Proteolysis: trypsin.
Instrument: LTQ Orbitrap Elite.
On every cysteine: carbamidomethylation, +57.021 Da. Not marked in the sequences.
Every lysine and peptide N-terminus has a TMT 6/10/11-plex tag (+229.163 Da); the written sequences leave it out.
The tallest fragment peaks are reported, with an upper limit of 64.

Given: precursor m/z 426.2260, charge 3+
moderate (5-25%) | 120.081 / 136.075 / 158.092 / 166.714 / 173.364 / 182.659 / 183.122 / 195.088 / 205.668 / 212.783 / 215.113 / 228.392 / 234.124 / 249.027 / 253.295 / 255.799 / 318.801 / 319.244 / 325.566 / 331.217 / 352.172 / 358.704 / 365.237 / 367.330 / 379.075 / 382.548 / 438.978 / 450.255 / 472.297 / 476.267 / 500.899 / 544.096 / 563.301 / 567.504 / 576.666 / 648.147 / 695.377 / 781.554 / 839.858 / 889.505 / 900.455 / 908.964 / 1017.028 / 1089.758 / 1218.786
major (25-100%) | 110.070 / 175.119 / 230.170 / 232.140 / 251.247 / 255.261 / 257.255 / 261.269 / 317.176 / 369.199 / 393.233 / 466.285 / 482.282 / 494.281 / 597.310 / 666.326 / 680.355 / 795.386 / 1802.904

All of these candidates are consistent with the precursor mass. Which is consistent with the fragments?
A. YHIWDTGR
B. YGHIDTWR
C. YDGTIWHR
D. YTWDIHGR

Answer D: YTWDIHGR. Tally of matched b and y ions: 3 for A, 3 for B, 3 for C and 9 for D.

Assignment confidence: 99%
Peak assignments:
  110.070 imm. H
  795.386 b4
  369.199 y3
  494.281 b2
  393.233 b1
  230.170 tag ion
  232.140 y2
  175.119 y1
  482.282 y4
  597.310 y5
  466.285 a2
  680.355 b3
  136.075 imm. Y
  352.172 y3-NH3
  476.267 b2-H2O
  158.092 y1-NH3
  365.237 a1
  195.088 internal HG
  215.113 y2-NH3